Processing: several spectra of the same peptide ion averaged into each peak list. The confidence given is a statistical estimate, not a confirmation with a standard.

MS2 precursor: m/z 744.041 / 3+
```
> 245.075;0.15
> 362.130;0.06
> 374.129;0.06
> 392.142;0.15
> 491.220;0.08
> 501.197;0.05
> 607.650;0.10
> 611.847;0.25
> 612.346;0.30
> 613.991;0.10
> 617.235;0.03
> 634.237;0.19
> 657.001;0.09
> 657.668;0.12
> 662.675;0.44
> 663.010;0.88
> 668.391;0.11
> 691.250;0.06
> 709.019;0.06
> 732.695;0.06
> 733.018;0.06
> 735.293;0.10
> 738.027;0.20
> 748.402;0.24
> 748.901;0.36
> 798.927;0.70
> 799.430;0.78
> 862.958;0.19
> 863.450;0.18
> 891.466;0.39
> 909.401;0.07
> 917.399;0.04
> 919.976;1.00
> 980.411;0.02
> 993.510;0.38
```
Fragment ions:
| m/z | ion |
|---|---|
| 245.075 | b_2 |
| 374.129 | b_3-H2O |
| 392.142 | b_3 |
| 611.847 | y_10++ |
| 612.346 | y_10++ isotope |
| 634.237 | b_6 |
| 662.675 | y_17+++ |
| 663.010 | y_17+++ isotope |
| 668.391 | y_11++ |
| 735.293 | b_7 |
| 738.027 | precursor-H2O+++ |
| 748.402 | y_12++ |
| 748.901 | y_12++ isotope |
| 798.927 | y_13++ |
| 799.430 | y_13++ isotope |
| 862.958 | y_14++ |
| 863.450 | y_14++ isotope |
| 891.466 | y_15++ |
| 919.976 | y_16++ |
| 993.510 | y_17++ |
Match: DEFGGQTC[Carbamidomethyl]LPVWELRPGIR
Reliability: 0.90
Modified residues: carbamidomethylation on C8; Explained intensity: 87%; Order taken from the database: D1-E2, P10-R19

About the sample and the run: Material from Zea mays was analysed. Precursor fragmentation: CID.